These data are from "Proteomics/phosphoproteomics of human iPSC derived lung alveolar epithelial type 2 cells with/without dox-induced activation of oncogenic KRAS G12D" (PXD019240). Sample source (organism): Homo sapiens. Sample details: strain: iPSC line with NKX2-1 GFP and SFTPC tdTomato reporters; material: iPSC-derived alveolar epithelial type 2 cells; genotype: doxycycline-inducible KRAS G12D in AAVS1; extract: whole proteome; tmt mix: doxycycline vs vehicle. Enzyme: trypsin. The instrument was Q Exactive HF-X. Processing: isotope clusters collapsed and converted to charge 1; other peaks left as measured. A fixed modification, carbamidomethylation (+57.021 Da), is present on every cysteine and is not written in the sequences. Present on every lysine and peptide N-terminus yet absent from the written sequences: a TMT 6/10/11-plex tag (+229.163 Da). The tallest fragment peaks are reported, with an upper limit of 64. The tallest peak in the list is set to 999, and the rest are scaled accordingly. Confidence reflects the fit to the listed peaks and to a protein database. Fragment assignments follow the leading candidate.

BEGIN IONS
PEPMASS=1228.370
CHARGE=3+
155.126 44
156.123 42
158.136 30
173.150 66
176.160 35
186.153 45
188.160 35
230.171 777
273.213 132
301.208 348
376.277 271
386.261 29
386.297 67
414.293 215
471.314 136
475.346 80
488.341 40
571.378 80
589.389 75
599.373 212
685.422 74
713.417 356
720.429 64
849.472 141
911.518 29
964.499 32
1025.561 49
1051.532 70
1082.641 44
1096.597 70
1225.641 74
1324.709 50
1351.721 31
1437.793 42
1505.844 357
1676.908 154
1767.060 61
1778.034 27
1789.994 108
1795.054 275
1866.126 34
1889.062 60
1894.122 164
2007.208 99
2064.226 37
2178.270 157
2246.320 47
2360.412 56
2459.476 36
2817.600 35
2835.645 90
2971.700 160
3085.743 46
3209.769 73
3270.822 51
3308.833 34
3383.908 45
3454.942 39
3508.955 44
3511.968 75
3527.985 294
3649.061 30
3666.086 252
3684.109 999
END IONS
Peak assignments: y1+ = 376.277, y2+ = 475.346, y3+ = 589.389, y4+ = 720.429, y5+ = 849.472, y6+ = 964.499, y7+ = 1051.532, y9+ = 1505.844, y11+ = 1676.908, y12+ = 1789.994, y13+ = 1889.062, y14+ = 2246.320, b1+ = 301.208, b2+ = 414.293, b3+ = 471.314, b4+ = 599.373, b5+ = 713.417, b7+ = 911.518, b8+ = 1025.561, b9+ = 1096.597, b10+ = 1225.641, b11+ = 1324.709, b12+ = 1437.793, b13+ = 1795.054, b14+ = 1894.122, b15+ = 2007.208, b16+ = 2064.226, b17+ = 2178.270, y3-H2O+ = 571.378, b13-NH3+ = 1778.034, b21-NH3+ = 2817.600, a1+ = 273.213, a2+ = 386.297, a5+ = 685.422, a13+ = 1767.060, a14+ = 1866.126, whole tag = 230.171
Sequence: ALGQNPTNAEVLKVLGNPKSDEMNVK
Posterior probability: 0.99
Mods: only the fixed ones; Monoisotopic mass: 3682.0899 Da; Intensity explained: 65%; Bond coverage: 23 of 25; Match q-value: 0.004; From protein: Myosin light polypeptide 6 (MYL6, P60660); Protein positions: 38-63; Observed mass: 3682.088 Da; Order taken from the database: P6-T7, P18-K19